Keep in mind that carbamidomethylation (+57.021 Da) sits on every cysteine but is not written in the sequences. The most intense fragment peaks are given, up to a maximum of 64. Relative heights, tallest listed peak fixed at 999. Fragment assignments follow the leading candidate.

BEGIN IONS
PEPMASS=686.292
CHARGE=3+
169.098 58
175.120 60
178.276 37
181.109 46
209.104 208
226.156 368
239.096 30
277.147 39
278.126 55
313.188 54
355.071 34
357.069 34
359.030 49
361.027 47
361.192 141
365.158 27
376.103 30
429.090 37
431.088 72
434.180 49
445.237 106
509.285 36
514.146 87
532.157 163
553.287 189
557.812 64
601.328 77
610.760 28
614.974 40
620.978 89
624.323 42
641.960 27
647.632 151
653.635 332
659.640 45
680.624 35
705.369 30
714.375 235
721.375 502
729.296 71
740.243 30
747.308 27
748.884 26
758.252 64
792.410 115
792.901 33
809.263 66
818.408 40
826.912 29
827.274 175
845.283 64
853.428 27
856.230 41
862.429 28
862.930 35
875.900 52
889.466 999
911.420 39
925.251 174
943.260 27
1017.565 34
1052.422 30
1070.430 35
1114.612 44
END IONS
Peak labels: 175.120 = y1, 553.287 = y5, 277.147 = y5^2+, 624.323 = y6, 721.375 = y7, 361.192 = y7^2+, 792.410 = y8, 889.466 = y9, 445.237 = y9^2+, 1017.565 = y10, 509.285 = y10^2+, 1114.612 = y11, 557.812 = y11^2+, 601.328 = y12^2+, 714.375 = y14^2+, 209.104 = b2, 376.103 = b3, 856.230 = b7, 943.260 = b8, 705.369 = y14-18^2+, 748.884 = y15-98^2+, 875.900 = y17-98^2+, 911.420 = y18-98^2+, 278.126 = b3-98, 365.158 = b4-98, 532.157 = b5-98, 758.252 = b7-98, 845.283 = b8-98, 925.251 = b8-18, 1070.430 = b10-98, 181.109 = a2, 653.635 = parent-98^3+, 680.624 = parent-17^3+, 169.098 = int(PA), 226.156 = int(PK), 313.188 = int(SPK)
Best candidate: HAS(ph)SS(ph)PESPKPAPAPGSHR 0.80; alternatively HASS(ph)S(ph)PESPKPAPAPGSHR 0.20
Neutral mass: 2055.854 Da

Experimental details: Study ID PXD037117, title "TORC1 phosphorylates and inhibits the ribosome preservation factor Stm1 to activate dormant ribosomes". The study covers Saccharomyces cerevisiae and Homo sapiens. MS instrument: Orbitrap Fusion Lumos.